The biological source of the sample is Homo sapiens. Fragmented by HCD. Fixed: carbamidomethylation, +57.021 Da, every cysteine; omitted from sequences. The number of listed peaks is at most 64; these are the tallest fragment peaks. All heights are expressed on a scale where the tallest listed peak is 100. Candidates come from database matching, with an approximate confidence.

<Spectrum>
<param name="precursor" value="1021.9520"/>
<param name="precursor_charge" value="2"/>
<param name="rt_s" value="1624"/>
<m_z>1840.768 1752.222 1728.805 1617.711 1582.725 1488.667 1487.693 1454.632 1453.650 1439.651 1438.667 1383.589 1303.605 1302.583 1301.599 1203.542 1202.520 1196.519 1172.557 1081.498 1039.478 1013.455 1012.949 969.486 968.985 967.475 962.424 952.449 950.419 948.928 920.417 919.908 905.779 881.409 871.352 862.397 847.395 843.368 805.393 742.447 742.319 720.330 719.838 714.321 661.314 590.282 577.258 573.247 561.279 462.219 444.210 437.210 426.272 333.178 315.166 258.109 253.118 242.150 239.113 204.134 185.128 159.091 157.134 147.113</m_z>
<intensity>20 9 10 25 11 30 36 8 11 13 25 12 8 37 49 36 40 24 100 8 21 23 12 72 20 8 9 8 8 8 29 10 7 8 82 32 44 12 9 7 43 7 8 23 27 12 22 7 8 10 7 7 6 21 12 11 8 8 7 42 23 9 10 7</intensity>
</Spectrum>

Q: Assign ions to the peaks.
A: y1+ 147.113, y2+ 204.134, y3+ 333.178, y4+ 462.219, y5+ 590.282, y6+ 661.314, y7+ 847.395, y8+ 962.424, y10+ 1172.557, y11+ 1301.599, y12+ 1438.667, y12++ 719.838, y15++ 862.397, y16++ 919.908, b7+ 742.319, b8+ 871.352, b10+ 1081.498, b11+ 1196.519, b13+ 1453.650, y3-H2O+ 315.166, y4-H2O+ 444.210, y5-NH3+ 573.247, a7+ 714.321, a8+ 843.368, precursor-H2O++ 1012.949, precursor-NH3++ 1013.455, internal QE 258.109, immonium W 159.091

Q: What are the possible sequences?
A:
  FGN(+0.98)DGLHEPLDWAQEEGK | very likely

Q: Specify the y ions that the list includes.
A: y1, y2, y3, y4, y5, y6, y7, y8, y10, y11, y12, y15 and y16.